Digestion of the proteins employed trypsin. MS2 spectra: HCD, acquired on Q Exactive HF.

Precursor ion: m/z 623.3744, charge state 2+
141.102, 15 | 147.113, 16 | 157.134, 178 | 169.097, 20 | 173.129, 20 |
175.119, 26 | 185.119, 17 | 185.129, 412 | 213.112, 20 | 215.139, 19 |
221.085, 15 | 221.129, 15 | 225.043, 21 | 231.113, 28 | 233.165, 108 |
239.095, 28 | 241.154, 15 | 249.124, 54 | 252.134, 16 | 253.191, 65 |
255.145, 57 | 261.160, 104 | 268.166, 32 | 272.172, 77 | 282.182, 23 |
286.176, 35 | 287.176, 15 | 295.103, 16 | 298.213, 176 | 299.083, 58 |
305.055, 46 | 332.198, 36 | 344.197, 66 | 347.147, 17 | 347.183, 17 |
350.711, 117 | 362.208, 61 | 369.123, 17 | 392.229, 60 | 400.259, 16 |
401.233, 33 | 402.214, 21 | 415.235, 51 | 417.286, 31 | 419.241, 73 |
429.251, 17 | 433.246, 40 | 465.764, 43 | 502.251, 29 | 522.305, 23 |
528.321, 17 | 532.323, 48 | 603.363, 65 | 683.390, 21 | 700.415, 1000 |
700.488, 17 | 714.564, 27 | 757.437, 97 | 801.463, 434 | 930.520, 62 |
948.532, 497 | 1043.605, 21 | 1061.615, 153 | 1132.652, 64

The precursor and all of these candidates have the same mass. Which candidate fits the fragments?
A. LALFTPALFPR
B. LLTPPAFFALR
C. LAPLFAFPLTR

A fits best. Counting the matched b and y ions gives 14 for A, 2 for B and 5 for C.

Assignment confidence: high
Fragment matches: y1 175.119 | y2 272.172 | y3 419.241 | y4 532.323 | y5 603.363 | y6 700.415 | y6++ 350.711 | y7 801.463 | y7++ 401.233 | y8 948.532 | y9 1061.615 | y10 1132.652 | b2 185.129 | b3 298.213 | y2-NH3 255.145 | y3-NH3 402.214 | y6-NH3 683.390 | y7-H2O++ 392.229 | y8-H2O 930.520 | y8-H2O++ 465.764 | y9-H2O 1043.605 | y9-H2O++ 522.305 | b5-H2O 528.321 | a2 157.134 | int PA-CO 141.102 | int PA 169.097 | int FT-CO 221.129 | int FT-H2O 231.113 | int LF-CO 233.165 | int FT 249.124 | int LF 261.160 | int PAL 282.182 | int ALF 332.198 | int LFT-H2O 344.197 | int LFT 362.208 | int PALF 429.251 | int ALFT 433.246